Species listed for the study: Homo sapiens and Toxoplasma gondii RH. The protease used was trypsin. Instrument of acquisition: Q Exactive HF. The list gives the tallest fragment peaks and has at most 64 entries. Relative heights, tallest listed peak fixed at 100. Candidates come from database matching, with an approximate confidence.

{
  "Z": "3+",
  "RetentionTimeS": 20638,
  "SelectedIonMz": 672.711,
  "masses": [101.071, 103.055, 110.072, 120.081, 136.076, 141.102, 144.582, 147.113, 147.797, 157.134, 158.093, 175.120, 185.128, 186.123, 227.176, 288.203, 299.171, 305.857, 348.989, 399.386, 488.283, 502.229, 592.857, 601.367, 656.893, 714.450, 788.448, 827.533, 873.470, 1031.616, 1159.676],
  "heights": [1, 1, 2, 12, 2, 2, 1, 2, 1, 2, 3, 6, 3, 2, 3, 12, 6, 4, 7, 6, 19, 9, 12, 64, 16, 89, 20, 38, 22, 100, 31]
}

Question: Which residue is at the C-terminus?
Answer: The residue is arginine (R).

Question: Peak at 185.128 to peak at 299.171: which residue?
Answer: Spacing 114.043 -> asparagine (N), residue mass 114.043.

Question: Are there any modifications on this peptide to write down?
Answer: None to report.

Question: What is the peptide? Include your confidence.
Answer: IANVTDAATQGFLLLAELR
Match probability: 0.99

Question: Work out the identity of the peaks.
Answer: 1031.616 = y9, 714.450 = y6, 601.367 = y5, 827.533 = y7, 1159.676 = y10, 488.283 = y4, 120.081 = Imm-F, 288.203 = y2, 299.171 = b3, 175.120 = y1, 227.176 = internal LL, 158.093 = y1-17, 185.128 = b2, 157.134 = a2, 101.071 = Imm-Q

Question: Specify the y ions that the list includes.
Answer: y1, y2, y4, y5, y6, y7, y9 and y10.

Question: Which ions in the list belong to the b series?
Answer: b2 and b3.

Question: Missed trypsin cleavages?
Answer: Zero missed sites.

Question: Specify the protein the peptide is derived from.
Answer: tRNA nucleotidyltransferase/poly(A) polymerase family protein (TGVEG_315810, A0A125YP62, Toxoplasma gondii), residues 714 to 732; the same sequence is also encoded elsewhere (other genes: 1).